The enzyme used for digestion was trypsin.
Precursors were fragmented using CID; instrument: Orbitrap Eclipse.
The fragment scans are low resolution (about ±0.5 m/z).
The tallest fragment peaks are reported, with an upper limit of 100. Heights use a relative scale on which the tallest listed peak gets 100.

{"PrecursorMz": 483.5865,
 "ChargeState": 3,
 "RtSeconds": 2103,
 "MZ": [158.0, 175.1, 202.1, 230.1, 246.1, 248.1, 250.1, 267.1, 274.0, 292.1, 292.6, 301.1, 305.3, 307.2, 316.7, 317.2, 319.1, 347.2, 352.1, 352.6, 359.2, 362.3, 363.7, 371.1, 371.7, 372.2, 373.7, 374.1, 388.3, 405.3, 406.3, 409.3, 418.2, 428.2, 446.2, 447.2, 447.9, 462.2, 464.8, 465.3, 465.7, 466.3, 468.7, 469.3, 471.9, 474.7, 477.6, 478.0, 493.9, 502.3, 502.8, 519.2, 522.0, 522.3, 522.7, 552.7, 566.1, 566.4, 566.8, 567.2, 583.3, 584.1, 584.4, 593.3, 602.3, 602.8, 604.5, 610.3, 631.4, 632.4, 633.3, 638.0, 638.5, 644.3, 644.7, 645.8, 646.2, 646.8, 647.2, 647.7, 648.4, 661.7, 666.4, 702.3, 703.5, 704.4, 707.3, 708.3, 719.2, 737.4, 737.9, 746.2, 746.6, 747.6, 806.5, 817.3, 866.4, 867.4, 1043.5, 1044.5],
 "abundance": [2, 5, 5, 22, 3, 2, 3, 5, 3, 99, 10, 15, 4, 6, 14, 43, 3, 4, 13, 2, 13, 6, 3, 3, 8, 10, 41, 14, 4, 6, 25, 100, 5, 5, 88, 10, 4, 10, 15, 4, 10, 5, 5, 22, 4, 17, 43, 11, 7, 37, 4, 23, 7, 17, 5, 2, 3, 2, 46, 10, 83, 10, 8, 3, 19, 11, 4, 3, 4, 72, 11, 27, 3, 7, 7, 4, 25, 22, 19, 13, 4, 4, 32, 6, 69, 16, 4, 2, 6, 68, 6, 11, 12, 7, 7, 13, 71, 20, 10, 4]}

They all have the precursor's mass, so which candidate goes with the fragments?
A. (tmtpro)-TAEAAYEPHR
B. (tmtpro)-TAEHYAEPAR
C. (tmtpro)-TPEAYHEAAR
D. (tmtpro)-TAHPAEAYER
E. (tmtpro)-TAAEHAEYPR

Choice C ((tmtpro)-TPEAYHEAAR). Matches among the b and y ions: 7 for A, 10 for B, 21 for C, 9 for D and 6 for E.

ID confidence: high, 99%
Fragment assignments:
y7^2	409.3
y5^2	292.1
y4	446.2
y5	583.3
b3	632.4
b5	866.4
b4	703.5
b7^2	566.8
parent-H2O^3	477.6
y3	317.2
y6^2	373.7
b6^2	502.3
b9^2	638.0
b1	406.3
b5 isotope	867.4
b8^2	602.3
y9^2	522.3
b4 isotope	704.4
y8-H2O^2	464.8
y7	817.3
b3 isotope	633.3
y5 isotope	584.1
y9	1043.5
y4 isotope	447.2
y1	175.1
y9 isotope	1044.5
y2	246.1